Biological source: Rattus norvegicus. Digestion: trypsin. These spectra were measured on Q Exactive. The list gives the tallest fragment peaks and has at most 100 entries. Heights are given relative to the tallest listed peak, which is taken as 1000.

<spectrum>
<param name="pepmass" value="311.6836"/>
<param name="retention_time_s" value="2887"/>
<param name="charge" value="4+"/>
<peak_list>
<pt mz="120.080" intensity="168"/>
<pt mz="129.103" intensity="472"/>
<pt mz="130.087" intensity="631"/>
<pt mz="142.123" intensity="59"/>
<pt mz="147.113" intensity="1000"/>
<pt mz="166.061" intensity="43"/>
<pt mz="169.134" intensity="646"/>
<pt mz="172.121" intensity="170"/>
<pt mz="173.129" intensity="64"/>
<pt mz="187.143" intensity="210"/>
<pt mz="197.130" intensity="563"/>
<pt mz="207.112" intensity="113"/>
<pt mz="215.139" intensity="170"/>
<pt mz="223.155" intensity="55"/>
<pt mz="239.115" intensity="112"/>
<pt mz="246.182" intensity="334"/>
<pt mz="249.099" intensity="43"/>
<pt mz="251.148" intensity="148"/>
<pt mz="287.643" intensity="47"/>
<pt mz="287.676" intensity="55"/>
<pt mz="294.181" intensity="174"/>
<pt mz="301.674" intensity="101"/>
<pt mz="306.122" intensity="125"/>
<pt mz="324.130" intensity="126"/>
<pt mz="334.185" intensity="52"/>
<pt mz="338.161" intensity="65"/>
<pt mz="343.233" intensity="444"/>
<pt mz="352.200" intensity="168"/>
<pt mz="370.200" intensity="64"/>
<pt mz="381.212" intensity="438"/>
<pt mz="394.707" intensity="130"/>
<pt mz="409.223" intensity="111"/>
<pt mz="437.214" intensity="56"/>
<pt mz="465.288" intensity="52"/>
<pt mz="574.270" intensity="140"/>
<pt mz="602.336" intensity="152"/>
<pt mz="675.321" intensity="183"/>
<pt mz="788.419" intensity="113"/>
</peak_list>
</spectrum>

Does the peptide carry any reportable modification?
None to report.

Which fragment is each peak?
147.113 [y1], 246.182 [y2], 343.233 [y3], 172.121 [y3++], 215.139 [b2], 352.200 [b3], 465.288 [b4], 602.336 [b5], 301.674 [b5++], 788.419 [b7], 394.707 [b7++], 129.103 [y1-H2O], 130.087 [y1-NH3], 197.130 [b2-H2O], 334.185 [b3-H2O], 187.143 [a2], 239.115 [int. TH], 306.122 [int. HEG-H2O], 324.130 [int. HEG], 437.214 [int. LHEG]

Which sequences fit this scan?
LTHLHEGLPVK
Confidence in the match: very strong

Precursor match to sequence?
The error is -2.5 ppm relative to the theoretical m/z of 311.6844.